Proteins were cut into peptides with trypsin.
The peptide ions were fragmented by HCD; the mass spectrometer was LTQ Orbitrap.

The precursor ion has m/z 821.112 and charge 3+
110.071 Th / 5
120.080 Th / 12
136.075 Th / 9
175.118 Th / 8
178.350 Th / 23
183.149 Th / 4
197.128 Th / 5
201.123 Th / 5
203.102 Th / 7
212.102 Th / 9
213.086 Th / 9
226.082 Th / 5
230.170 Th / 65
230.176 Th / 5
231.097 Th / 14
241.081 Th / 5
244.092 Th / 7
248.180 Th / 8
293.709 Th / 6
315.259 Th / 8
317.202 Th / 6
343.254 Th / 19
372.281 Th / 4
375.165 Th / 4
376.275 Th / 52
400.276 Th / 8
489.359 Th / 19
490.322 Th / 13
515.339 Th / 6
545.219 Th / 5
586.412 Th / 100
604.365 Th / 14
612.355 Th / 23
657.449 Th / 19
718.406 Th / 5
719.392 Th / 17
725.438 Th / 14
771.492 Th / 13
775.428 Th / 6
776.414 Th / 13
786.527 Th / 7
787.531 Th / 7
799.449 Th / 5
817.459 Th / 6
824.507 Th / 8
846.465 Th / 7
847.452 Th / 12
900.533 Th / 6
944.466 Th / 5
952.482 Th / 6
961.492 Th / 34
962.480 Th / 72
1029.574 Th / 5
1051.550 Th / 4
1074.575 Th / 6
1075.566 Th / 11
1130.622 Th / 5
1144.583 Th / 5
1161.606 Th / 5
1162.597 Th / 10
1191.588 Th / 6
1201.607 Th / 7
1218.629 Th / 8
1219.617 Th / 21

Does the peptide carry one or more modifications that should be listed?
Yes, list a TMT 6/10/11-plex tag on the N-terminus and a TMT 6/10/11-plex tag on K19.

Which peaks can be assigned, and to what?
{"y1 +K(+229.16)": 376.275, "y2 +L": 489.359, "y3 +P": 586.412, "y3++": 293.709, "y4 +A": 657.449, "y5 +N": 771.492, "y6 +E": 900.533, "y7 +E": 1029.574, "y8 +T": 1130.622, "b1 +(+229.16)-I": 343.254, "b2 +F": 490.322, "b3 +N": 604.365, "b4 +N": 718.406, "b5 +G": 775.428, "b6 +A": 846.465, "b7 +D": 961.492, "b8 +L": 1074.575, "b9 +S": 1161.606, "b10 +G": 1218.629, "b7-NH3": 944.466, "b9-NH3": 1144.583, "b10-NH3": 1201.607, "a1": 315.259, "internal-LS": 201.123, "internal-TE-CO": 203.102, "internal-TE-H2O": 213.086, "internal-EN-H2O": 226.082, "internal-TE": 231.097, "internal-EN": 244.092, "immonium F": 120.080, "intact tag": 230.170}

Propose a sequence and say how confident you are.
(+229.16)-IFNNGADLSGITEENAPLK(+229.16)
Certainty: 0.99
Not ruled out: none
Probable second peptide in the scan: (+229.16)-GLPDLVPDPNYVQASTYVQR (3+), giving y1 175.118, b2 400.276, b4 612.355, b5 725.438, b6 824.507, y8 952.482, y9 1051.550